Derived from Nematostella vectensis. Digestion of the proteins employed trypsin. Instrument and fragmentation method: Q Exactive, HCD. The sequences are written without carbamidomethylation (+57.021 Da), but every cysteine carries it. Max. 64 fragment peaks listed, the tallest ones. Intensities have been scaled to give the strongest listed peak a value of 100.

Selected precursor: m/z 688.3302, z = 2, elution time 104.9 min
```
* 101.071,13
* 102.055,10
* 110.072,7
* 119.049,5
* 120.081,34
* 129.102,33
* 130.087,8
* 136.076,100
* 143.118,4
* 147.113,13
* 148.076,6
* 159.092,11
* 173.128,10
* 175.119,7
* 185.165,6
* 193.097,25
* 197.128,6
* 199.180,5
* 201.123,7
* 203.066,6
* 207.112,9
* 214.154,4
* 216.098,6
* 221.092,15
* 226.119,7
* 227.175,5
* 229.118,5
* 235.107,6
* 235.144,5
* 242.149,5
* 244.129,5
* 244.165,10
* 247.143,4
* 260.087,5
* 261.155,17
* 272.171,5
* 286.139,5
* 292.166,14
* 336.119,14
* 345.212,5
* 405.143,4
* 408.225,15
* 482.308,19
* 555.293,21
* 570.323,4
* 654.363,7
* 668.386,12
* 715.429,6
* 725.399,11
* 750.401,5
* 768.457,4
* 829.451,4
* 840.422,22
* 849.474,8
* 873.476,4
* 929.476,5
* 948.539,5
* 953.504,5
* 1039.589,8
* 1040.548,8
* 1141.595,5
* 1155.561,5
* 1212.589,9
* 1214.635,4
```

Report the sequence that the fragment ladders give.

The 2+ precursor ion, m/z 688.3302, has neutral mass 1374.646 Da.

y ions, from the C-terminus, starting at water plus a proton (19.018):
y1 147.113: +128.095 = K
y2 261.155: +114.042 = N
y3 408.225: +147.070 = F
y4 555.293: +147.068 = F
y5 654.363: +99.070 = V
y6 725.399: +71.036 = A
y7 840.422: +115.023 = D
y8 953.504: +113.082 = L/I
y9 1040.548: +87.044 = S
y10 1155.561: +115.013 = D
y11 1212.589: +57.028 = G
How far from the last y ion to MH+? 163.06 = Y

b-ion ladder, read starting at the N-terminus, from a single proton (1.007):
b2 221.092: +220.085 = tentatively G + Y, order unknown
b3 336.119: +115.027 = D

The match is YGDSLDAVFFNK (calculated mass 1374.646 Da). The mass differences alone cannot distinguish L from I.

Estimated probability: 99%
Assigned peaks: imm(F) (120.081), y1-H2O+ (129.102), y1-NH3+ (130.087), imm(Y) (136.076), y1+ (147.113), internal SL-CO (173.128), a2+ (193.097), internal SL (201.123), internal DS (203.066), b2+ (221.092), internal LD (229.118), y2-NH3+ (244.129), internal VF (247.143), internal GDS (260.087), y2+ (261.155), internal DAV (286.139), b3+ (336.119), b4-H2O+ (405.143), y3+ (408.225), y4+ (555.293), y5+ (654.363), y6+ (725.399), y7+ (840.422), y8+ (953.504), y9+ (1040.548), y10+ (1155.561), y11+ (1212.589)